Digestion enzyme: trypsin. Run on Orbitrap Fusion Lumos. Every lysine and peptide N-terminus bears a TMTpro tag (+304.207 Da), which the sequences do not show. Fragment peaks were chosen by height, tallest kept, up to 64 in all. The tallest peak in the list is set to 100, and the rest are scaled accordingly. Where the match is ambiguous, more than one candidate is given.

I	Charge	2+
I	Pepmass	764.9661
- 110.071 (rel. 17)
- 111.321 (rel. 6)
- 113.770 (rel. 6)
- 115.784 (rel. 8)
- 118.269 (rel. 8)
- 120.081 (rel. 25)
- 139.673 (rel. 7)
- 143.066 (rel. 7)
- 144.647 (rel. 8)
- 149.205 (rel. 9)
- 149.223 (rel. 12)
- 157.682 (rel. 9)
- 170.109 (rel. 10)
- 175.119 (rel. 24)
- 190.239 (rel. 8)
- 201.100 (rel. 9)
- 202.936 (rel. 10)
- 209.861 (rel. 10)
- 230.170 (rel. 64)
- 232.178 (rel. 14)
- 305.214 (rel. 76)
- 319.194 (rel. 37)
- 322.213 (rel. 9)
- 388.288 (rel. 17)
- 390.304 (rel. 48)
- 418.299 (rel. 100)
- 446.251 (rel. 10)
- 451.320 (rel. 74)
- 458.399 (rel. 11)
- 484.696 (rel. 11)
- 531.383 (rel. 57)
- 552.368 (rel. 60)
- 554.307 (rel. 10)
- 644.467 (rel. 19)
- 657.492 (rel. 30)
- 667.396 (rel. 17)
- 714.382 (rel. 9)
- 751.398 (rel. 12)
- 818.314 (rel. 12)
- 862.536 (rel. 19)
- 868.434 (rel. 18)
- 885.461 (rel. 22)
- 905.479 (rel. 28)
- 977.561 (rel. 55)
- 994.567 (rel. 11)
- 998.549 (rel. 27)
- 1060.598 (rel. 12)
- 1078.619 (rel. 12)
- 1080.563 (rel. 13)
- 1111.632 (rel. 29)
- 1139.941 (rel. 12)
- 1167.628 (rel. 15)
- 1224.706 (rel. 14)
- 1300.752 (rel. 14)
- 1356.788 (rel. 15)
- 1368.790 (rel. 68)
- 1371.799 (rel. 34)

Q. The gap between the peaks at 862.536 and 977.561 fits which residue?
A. Difference 115.025, in line with aspartate (D) (residue mass 115.027).

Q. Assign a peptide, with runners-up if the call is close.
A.
- LLLW[+31.9898]DTK | 0.90

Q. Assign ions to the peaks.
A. 305.214 cleaved tag; 390.304 a1; 418.299 b1; 451.320 y1; 531.383 b2; 552.368 y2; 644.467 b3; 667.396 y3; 862.536 b4; 868.434 y4-NH3; 885.461 y4; 977.561 b5; 998.549 y5; 1060.598 b6-H2O; 1078.619 b6; 1111.632 y6

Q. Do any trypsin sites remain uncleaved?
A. Zero missed sites.

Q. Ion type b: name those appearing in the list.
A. b1, b2, b3, b4, b5 and b6.

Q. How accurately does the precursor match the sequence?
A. We calculate m/z 764.9652, so the error is +1.2 ppm.

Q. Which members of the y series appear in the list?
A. y1, y2, y3, y4, y5 and y6.